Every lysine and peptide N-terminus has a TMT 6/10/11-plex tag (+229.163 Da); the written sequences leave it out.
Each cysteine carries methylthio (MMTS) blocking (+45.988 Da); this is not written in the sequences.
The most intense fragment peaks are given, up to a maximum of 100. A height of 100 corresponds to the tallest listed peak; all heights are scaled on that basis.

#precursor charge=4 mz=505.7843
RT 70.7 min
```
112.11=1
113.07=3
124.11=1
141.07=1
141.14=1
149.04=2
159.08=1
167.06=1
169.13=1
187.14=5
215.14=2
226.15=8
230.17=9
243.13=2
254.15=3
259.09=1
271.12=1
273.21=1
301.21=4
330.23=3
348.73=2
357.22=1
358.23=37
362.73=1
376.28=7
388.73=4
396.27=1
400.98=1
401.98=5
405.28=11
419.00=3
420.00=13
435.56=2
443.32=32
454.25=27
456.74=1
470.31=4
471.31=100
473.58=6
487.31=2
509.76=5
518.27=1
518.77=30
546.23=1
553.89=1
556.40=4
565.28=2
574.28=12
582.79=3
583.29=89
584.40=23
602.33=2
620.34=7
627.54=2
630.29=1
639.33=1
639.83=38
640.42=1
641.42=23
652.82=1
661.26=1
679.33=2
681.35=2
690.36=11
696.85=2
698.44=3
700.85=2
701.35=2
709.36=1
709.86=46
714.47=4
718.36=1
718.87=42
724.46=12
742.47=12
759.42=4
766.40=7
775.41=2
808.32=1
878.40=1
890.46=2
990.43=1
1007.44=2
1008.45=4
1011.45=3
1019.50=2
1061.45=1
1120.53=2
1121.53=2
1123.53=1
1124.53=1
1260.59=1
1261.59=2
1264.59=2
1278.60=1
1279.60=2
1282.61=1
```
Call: AGLLGTLEEMRDEK
Match confidence: 0.99
Mods: only the fixed ones
Monoisotopic mass: 2019.1076 Da
Precursor error: +0.2 ppm
Bond coverage: 12 of 13
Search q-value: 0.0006
Protein match: Myosin-4 (Myh4, Q5SX39)
Precursor neutral mass: 2019.108 Da
Order not fixed by the main ion series: D12-E13
Assignments: 376.28 = y1+, 620.34 = y3+, 388.73 = y4++, 454.25 = y5++, 518.77 = y6++, 583.29 = y7++, 639.83 = y8++, 690.36 = y9++, 718.87 = y10++, 775.41 = y11++, 301.21 = b1+, 358.23 = b2+, 471.31 = b3+, 584.40 = b4+, 641.42 = b5+, 742.47 = b6+, 487.31 = y2-H2O+, 602.33 = y3-H2O+, 759.42 = y4-NH3+, 890.46 = y5-NH3+, 1019.50 = y6-NH3+, 509.76 = y6-H2O++, 574.28 = y7-H2O++, 681.35 = y9-H2O++, 709.86 = y10-H2O++, 766.40 = y11-H2O++, 724.46 = b6-H2O+, 273.21 = a1+, 330.23 = a2+, 443.32 = a3+, 556.40 = a4+, 714.47 = a6+, 141.07 = int(GT-H2O), 159.08 = int(GT), 187.14 = int(TL-CO), 215.14 = int(TL), 243.13 = int(LE), 259.09 = int(EE), 546.23 = int(EEMR), 230.17 = intact tag

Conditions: The sample analysed here came from Mus musculus. Digest: trypsin. Spectrometer: Orbitrap Fusion Lumos.